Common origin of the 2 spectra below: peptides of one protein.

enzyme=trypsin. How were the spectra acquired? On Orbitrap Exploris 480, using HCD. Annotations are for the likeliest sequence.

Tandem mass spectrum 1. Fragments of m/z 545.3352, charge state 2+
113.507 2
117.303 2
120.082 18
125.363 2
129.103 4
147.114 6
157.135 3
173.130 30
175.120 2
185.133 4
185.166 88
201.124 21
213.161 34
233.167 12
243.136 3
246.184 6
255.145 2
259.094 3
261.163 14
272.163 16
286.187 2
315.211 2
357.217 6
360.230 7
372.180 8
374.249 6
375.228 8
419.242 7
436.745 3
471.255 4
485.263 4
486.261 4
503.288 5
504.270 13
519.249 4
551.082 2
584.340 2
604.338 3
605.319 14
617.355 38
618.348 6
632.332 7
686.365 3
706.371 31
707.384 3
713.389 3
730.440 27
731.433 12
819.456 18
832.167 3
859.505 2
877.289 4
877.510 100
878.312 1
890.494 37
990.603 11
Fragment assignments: {"y(1) +K": 147.11, "y(2) +V": 246.18, "y(3) +E": 375.23, "y(4) +E": 504.27, "y(5) +L": 617.36, "y(6) +L": 730.44, "y(7) +F": 877.51, "y(8) +I": 990.60, "b(2) +VI": 213.16, "b(3) +F": 360.23, "y(1)-H2O": 129.10, "y(3)-H2O": 357.22, "y(4)-H2O": 486.26, "y(7)-H2O": 859.51, "a(2)": 185.17, "IF-CO internal": 233.17, "LE internal": 243.14, "EE internal": 259.09, "IF internal": 261.16, "LEE internal": 372.18, "IFL internal": 374.25, "LLEE internal": 485.26, "FLLE internal": 503.29, "Imm-F": 120.08}
What it could be: {"VIFLLEEVK": 0.99}
Probable co-eluting peptide: SLALTWFPR (2+, m/z 545.81): y(1) 175.12, b(2) 201.12, b(3) 272.16, y(3) 419.24, y(5) 706.37, y(6) 819.46, y(7) 890.49

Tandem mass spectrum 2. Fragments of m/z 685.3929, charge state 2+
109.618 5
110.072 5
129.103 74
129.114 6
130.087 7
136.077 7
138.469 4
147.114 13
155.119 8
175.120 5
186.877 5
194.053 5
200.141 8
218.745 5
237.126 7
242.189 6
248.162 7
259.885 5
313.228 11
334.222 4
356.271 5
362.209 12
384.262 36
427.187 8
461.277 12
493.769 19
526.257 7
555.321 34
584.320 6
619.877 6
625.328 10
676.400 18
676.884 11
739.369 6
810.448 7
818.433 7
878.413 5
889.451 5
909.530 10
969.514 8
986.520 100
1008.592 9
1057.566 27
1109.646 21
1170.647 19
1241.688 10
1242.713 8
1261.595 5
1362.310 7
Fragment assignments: {"y(1) +K": 147.11, "y(2) +T": 248.16, "y(3) +N": 362.21, "y(4) +V": 461.28, "y(7) +EEV": 818.43, "y(9) +PA": 986.52, "y(9)^2+": 493.77, "y(10) +A": 1057.57, "y(11) +L": 1170.65, "y(12) +A": 1241.69, "b(2) +KA": 200.14, "b(3) +L": 313.23, "b(4) +A": 384.26, "b(8)": 810.45, "b(9) +V": 909.53, "b(10) +V": 1008.59, "y(1)-H2O": 129.10, "y(1)-NH3": 130.09, "y(9)-NH3": 969.51, "a(4)": 356.27, "precursor-H2O^2+": 676.40, "precursor-NH3^2+": 676.88, "PAEE internal": 427.19, "PAEEV internal": 526.26, "PAEEVV internal": 625.33}
What it could be: {"KALAPAEEVVNTK": 0.99}

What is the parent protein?
RNA polymerase sigma factor SigA (sigA, A0A4P6I173, Solidesulfovibrio carbinolicus).

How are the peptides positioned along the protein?
VIFLLEEVK (183-191), KALAPAEEVVNTK (502-514).

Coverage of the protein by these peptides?
22 of 588 residues (4%).